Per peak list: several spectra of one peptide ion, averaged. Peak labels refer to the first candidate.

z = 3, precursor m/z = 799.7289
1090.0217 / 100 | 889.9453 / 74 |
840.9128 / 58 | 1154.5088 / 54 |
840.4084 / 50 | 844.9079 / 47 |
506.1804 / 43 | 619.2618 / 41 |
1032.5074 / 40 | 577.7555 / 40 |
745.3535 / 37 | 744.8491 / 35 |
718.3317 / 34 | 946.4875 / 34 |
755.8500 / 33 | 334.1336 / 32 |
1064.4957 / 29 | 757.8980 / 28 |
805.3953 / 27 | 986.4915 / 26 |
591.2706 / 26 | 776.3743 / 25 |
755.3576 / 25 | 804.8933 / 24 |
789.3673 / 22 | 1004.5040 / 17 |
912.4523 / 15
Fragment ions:
1154.5088 → y9
577.7555 → y9++
755.3576 → y12++ +ELL
804.8933 → y13++ +V
840.4084 → y14++ +A
889.9453 → y15++ +V
946.4875 → y16++ +I
1032.5074 → y18++ +GD
1090.0217 → y19++ +D
334.1336 → b3 +AFD
506.1804 → b5 +GD
619.2618 → b6 +I
718.3317 → b7 +V
789.3673 → b8 +A
591.2706 → a6
755.8500 → y12++ M+1
805.3953 → y13++ M+1
840.9128 → y14++ M+1
Candidate peptides: {"AFDGDIVAVELLPQDQWHESK": 0.90}
PTMs: none; Formula: C108H161N27O35; Cleavages seen: 8 of 20; Stretches of unproven order: A1-F2, G4-D5, E10-L12, P13-K21

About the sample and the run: Biological source: Zea mays. Fragmentation used: CID.